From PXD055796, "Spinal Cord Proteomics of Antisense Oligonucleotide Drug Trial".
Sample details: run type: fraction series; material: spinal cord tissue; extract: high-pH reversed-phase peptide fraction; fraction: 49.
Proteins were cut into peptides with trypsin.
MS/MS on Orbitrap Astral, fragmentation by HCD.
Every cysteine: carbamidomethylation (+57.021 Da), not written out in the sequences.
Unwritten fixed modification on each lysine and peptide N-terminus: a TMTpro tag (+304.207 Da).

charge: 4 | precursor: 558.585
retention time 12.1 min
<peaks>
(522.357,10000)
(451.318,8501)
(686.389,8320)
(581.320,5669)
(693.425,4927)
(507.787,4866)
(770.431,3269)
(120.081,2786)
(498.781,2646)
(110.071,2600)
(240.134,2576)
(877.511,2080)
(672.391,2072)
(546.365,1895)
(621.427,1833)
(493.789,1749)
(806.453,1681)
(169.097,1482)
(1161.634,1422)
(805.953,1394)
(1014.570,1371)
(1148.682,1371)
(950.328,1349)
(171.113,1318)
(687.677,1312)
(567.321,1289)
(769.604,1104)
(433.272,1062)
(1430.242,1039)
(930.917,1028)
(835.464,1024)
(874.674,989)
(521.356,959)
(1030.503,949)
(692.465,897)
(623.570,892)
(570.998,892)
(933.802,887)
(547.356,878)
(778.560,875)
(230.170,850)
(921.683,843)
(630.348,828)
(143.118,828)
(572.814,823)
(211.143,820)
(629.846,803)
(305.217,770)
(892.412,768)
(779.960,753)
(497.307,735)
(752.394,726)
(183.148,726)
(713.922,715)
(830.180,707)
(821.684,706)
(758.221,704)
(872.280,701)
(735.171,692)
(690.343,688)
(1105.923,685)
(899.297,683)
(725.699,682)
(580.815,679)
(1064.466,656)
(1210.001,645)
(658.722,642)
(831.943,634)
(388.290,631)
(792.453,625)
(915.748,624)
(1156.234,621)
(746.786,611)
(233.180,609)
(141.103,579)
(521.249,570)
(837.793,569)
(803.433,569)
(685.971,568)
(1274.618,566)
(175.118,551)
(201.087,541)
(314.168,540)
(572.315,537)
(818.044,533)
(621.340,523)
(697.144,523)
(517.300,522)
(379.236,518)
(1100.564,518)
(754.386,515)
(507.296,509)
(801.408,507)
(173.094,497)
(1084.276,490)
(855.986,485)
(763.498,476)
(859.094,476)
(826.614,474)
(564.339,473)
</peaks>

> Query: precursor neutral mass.
It is 2230.311 Da, since (m/z − 1.00728) × 4 gives that value.

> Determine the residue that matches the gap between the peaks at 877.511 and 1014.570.
The difference is 137.059, which corresponds to histidine (H), residue mass 137.059.

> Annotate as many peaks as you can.
451.318 y_1 +K
522.357 y_2 +A
621.427 y_3 +V
692.465 y_4 +A
763.498 y_5 +A
433.272 b_2 +AG
693.425 b_4 +IF
877.511 b_6 +PS
1014.570 b_7 +H
507.787 b_7++
1161.634 b_8 +F
581.320 b_8++
629.846 b_9++ +P
686.389 b_10++ +L
770.431 b_12++ +PA
805.953 b_13++ +A
498.781 b_7-H2O++
572.315 b_8-H2O++
141.103 internal-PA-CO
143.118 internal-GI-CO
169.097 internal-PA
171.113 internal-GI
183.148 internal-PL-CO
211.143 internal-PL
240.134 internal-PAA
379.236 internal-PLPA
110.071 immonium H
120.081 immonium F
630.348 b_9++ isotope
806.453 b_13++ isotope

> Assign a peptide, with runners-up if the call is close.
AGIFPSHFPLPAAVAK
ID confidence: very high, 99%
Runners-up: -

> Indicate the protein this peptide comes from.
Ankyrin-2 (ANK2, Q01484), residues 2480 to 2495.

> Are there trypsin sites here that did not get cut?
No site was missed.

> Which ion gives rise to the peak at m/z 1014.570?
The signal at m/z 1014.570 corresponds to b_7, namely the first 7 residues (AGIFPSH), charge 1+.